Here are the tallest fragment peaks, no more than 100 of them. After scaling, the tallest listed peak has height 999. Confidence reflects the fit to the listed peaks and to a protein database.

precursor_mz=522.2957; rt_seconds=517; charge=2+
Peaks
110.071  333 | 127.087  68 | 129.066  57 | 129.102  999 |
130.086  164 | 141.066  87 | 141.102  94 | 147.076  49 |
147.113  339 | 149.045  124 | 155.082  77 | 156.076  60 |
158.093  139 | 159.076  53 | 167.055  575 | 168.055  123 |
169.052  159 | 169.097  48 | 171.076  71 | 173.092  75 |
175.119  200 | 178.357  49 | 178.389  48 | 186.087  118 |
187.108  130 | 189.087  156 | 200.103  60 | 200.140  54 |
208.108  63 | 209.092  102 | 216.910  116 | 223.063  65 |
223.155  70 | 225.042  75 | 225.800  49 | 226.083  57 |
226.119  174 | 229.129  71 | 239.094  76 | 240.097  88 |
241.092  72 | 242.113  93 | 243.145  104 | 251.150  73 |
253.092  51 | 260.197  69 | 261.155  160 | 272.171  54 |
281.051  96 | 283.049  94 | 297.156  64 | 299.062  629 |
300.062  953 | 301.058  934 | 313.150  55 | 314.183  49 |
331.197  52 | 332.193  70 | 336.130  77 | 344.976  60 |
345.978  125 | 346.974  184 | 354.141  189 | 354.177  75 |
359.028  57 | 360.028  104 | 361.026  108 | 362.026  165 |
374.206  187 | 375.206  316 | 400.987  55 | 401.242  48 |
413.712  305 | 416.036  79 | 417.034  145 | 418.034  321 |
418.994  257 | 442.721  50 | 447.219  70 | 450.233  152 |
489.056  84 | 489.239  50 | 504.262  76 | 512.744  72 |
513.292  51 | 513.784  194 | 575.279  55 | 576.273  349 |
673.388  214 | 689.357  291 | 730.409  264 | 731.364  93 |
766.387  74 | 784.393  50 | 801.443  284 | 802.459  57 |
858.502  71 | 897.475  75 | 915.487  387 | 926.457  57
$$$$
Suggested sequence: KNAGPAGSTLK - firm, 99%
PTMs: none | Calculated monoisotopic mass: 1042.5771 Da | Precursor error: -0.2 ppm | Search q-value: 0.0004 | Source protein: Zinc finger protein 706 (A0A0F7SSI4) | Organism: Phaffia rhodozyma
Annotated peaks:
mz,ion
147.113,y1
260.197,y2
673.388,y7
730.409,y8
801.443,y9
915.487,y10
243.145,b2
314.183,b3
784.393,b9
897.475,b10
129.102,y1-18
130.086,y1-17
226.119,b2-17
297.156,b3-17
354.177,b4-17
766.387,b9-18
513.292,precursor-18^2
513.784,precursor-17^2

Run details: Species sampled: Phaffia rhodozyma. Experimental condition: strain: CBS 6938; material: cells; time: 12 h culture; extract: K-ε-GG ubiquitin remnant peptide enrichment. Digestion was done with trypsin. Fragment spectra were generated by HCD and measured on Q Exactive HF-X.